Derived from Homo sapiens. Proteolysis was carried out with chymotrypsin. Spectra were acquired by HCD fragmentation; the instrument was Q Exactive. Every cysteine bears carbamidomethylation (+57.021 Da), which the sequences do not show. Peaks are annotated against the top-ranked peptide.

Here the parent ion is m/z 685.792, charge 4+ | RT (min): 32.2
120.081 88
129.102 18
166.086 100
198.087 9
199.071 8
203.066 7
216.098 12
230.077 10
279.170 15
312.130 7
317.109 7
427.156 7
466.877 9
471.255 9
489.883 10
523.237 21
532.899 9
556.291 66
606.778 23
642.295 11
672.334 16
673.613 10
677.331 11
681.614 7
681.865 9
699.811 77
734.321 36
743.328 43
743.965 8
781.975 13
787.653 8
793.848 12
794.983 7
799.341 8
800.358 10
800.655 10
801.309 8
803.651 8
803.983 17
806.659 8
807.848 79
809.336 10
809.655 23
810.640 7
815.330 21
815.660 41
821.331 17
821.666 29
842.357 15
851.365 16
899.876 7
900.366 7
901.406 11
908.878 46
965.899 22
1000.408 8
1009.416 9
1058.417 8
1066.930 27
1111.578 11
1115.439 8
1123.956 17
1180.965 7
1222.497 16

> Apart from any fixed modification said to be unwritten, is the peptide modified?
No, none.

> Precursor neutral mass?
2739.139 Da, the result of (m/z minus 1.00728) times 4.

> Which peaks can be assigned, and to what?
120.08 Imm-F
166.09 y1
198.09 int. NT-H2O
203.07 int. DS
216.10 int. NT
230.08 int. DN
279.17 y2
317.11 int. SDN
466.88 b13 3+
523.24 b5
606.78 b11 2+
642.30 b12 2+
699.81 b13 2+
734.32 b14-H2O 2+
743.33 b7
787.65 b22 3+
799.34 b15-NH3 2+
807.85 b15 2+
821.33 b23 3+
821.67 b23 3+ isotope
842.36 b16-H2O 2+
851.37 b16 2+
899.88 b17-H2O 2+
900.37 b17-NH3 2+
908.88 b17 2+
965.90 b18 2+
1000.41 b19-H2O 2+
1009.42 b19 2+
1058.42 b20-NH3 2+
1066.93 b20 2+
1115.44 b21-NH3 2+
1123.96 b21 2+
1180.97 b22 2+
1222.50 b23-H2O 2+

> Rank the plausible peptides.
  GGHRDYGPRTDADSESDNSDNNTIF, 99%

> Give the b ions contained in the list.
b5, b7, b11, b12, b13, b15, b16, b17, b18, b19, b20, b21, b22 and b23.

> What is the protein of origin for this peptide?
TATA-binding protein-associated factor 2N (TAF15, Q92804), residues 213 to 237.

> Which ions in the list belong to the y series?
y1 and y2.